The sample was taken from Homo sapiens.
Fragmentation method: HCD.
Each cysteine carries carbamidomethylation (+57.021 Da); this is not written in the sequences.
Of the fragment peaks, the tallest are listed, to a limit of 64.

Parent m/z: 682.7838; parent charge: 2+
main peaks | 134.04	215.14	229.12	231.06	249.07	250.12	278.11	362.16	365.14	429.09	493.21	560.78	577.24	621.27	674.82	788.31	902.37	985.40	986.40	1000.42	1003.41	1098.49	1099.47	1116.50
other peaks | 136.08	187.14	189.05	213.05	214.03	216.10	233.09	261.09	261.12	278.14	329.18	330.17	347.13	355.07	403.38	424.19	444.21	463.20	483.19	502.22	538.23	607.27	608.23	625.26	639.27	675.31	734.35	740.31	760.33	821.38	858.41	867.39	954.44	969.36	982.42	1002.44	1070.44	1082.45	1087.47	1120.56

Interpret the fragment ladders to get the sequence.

The precursor at m/z 682.7838, charge 2+, has a neutral mass of 1363.553 Da.

y-ion series, C-terminus onward, starting at 19.018 (water plus a proton):
y1 134.04: +115.02 = D
y2 249.07: +115.03 = D
y3 362.16: +113.09 = L/I
y4 463.20: +101.04 = T
y5 577.24: +114.04 = N
y6 740.31: +163.07 = Y
y8 1000.42: +260.11 = maybe L/I + M(+15.99), or P + Y; order not shown
y9 1087.47: +87.05 = S
From the last y ion to the whole peptide (MH+): 277.09 = maybe N + Y; order not shown

b fragments, read from the N-terminus, starting with one proton (1.007):
b2 278.11: +277.10 = maybe N + Y; order not shown
b3 365.14: +87.03 = S
b5 625.26: +260.12 = maybe L/I + M(+15.99), or P + Y; order not shown
b6 788.31: +163.05 = Y
b7 902.37: +114.06 = N
b8 1003.41: +101.04 = T
b9 1116.50: +113.09 = L/I
Spacing between the final b ion and MH+ minus water: 230.05 = maybe D + D

Combined: <277.10>S<260.12>YNTLDD. These steps give only the mass of each gap. Leu and Ile weigh the same, so both are written L.

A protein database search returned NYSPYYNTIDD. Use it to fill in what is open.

NY accounts for the 277.10 gap (calc. 277.106).
PY accounts for the 260.12 gap (calc. 260.116).
Whole peptide: calculated 1363.557 Da, measured 1363.553.

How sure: high, 99%
Annotated peaks: 134.04 y(1), 249.07 y(2), 362.16 y(3), 463.20 y(4), 577.24 y(5), 740.31 y(6), 1000.42 y(8), 1087.47 y(9), 278.11 b(2), 365.14 b(3), 625.26 b(5), 788.31 b(6), 902.37 b(7), 1003.41 b(8), 1116.50 b(9), 231.06 y(2)-H2O, 982.42 y(8)-H2O, 1070.44 y(9)-NH3, 261.09 b(2)-NH3, 347.13 b(3)-H2O, 608.23 b(5)-NH3, 985.40 b(8)-H2O, 1098.49 b(9)-H2O, 1099.47 b(9)-NH3, 250.12 a(2), 760.33 a(6), 187.14 internal TI-CO, 215.14 internal TI, 216.10 internal NT, 229.12 internal ID, 261.12 internal PY, 329.18 internal NTI, 330.17 internal TID, 424.19 internal PYY, 444.21 internal NTID, 538.23 internal PYYN, 639.27 internal PYYNT, 136.08 imm Y